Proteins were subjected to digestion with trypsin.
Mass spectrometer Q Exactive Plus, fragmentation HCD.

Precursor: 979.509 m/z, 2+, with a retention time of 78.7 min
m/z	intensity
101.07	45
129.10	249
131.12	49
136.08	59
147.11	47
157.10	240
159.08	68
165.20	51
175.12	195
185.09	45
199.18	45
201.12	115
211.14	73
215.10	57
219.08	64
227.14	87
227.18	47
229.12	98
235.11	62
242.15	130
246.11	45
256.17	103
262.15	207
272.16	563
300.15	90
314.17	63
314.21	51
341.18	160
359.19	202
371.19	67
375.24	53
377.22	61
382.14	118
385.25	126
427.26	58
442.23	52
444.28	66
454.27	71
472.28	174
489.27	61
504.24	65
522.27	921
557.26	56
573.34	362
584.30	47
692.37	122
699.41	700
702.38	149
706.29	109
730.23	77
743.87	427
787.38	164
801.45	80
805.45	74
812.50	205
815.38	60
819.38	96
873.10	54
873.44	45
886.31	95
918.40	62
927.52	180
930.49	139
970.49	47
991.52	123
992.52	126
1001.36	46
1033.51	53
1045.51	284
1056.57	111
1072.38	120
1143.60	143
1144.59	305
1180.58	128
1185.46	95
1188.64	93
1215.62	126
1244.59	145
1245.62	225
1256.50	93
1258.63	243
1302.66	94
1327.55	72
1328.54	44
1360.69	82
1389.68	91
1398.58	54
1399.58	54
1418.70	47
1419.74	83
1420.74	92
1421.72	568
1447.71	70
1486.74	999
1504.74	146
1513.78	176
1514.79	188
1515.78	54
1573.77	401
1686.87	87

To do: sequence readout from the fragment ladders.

Converting the precursor at m/z 979.509 (2+) to neutral mass gives 1957.003 Da.

y series (read from the C-terminus; start 19.018, water plus a proton):
y1 175.12: +156.10 = R
y3 377.22: +202.10 = possibly T + T
y5 573.34: +196.12 = a mass that would fit P + V
y6 702.38: +129.04 = E
y7 801.45: +99.07 = V
y8 930.49: +129.04 = E
y9 1045.51: +115.02 = D
y10 1144.59: +99.08 = V
y11 1215.62: +71.03 = A
y12 1302.66: +87.04 = S
y13 1389.68: +87.02 = S
y14 1486.74: +97.06 = P
y15 1573.77: +87.03 = S
y16 1686.87: +113.10 = L/I
What is left from the last y ion to MH+: 271.14 = a mass that would fit D + R

b fragments, read from the N-terminus, starting with one proton (1.007):
b2 159.08: +158.07 = a mass that would fit A + S, or G + T
b3 272.16: +113.08 = L/I
b4 385.25: +113.09 = L/I
b5 472.28: +87.03 = S

Reading, N- to C-terminus: [158.07 Da]LLSPSSAVDEVE[196.12 Da][202.10 Da]R (unresolved stretches are given as masses). Leu and Ile weigh the same, so both are written L.

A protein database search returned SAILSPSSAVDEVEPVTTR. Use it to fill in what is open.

SA weighs 158.069, for the gap of 158.07.
PV weighs 196.121, for the gap of 196.12.
TT weighs 202.095, for the gap of 202.10.
The whole peptide comes to 1957.000 Da, against 1957.003 measured.

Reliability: firm
Ion assignments:
175.12  y1
377.22  y3
573.34  y5
702.38  y6
801.45  y7
930.49  y8
1045.51  y9
1144.59  y10
1215.62  y11
1302.66  y12
1389.68  y13
1486.74  y14
743.87  y14 2+
1573.77  y15
787.38  y15 2+
1686.87  y16
159.08  b2
272.16  b3
385.25  b4
472.28  b5
454.27  b5-H2O
444.28  a5
246.11  internal SSA
314.21  internal ILS
442.23  internal PSSAV
557.26  internal PSSAVD
Likely also present: AYM[Oxidation]AGSDGPVGELGIPYSR/2 at m/z 978.46, with b2 235.11, y2 262.15, b3 382.14, y4 522.27, y6 692.37, y7 805.45, y9 991.52